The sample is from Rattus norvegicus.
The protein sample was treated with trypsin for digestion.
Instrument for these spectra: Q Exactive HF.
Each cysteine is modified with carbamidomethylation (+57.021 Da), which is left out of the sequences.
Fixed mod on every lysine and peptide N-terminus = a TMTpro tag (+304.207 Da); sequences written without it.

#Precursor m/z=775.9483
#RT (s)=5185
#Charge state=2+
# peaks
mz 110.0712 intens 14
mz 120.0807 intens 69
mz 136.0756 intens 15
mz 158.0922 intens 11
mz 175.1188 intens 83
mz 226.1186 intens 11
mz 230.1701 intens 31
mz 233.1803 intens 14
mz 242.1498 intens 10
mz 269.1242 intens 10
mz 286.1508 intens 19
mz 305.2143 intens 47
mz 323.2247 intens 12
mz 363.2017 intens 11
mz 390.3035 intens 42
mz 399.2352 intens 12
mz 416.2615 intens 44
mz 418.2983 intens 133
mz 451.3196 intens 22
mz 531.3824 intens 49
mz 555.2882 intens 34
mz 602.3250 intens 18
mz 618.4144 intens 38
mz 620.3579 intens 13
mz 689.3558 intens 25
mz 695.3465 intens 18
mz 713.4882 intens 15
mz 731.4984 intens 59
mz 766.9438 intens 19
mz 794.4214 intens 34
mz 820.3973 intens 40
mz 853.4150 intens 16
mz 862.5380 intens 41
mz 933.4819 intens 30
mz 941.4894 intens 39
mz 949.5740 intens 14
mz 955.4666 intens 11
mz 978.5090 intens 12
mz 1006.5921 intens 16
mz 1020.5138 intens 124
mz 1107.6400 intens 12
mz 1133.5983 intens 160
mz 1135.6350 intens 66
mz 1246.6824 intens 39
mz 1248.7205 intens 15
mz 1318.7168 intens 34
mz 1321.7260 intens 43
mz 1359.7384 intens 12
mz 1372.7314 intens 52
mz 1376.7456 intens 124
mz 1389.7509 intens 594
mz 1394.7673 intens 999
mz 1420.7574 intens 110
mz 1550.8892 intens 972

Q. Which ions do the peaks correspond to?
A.
mz,ion
175.1188,y(1)
416.2615,y(3)
602.3250,y(5)
689.3558,y(6)
820.3973,y(7)
933.4819,y(8)
1020.5138,y(9)
1133.5983,y(10)
418.2983,b(1)
531.3824,b(2)
618.4144,b(3)
731.4984,b(4)
862.5380,b(5)
949.5740,b(6)
1006.5921,b(7)
1135.6350,b(8)
1248.7205,b(9)
158.0922,y(1)-NH3
286.1508,y(2)-NH3
399.2352,y(3)-NH3
713.4882,b(4)-H2O
1359.7384,b(10)-NH3
390.3035,a(1)
1107.6400,a(8)
766.9438,precursor-H2O++
1550.8892,precursor
305.2143,intact tag

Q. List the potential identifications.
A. LISLMSGELQR (0.99)

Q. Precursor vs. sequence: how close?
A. Calculated m/z: 775.9484; error: -0.1 ppm.

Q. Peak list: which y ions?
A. y1, y3, y5, y6, y7, y8, y9 and y10.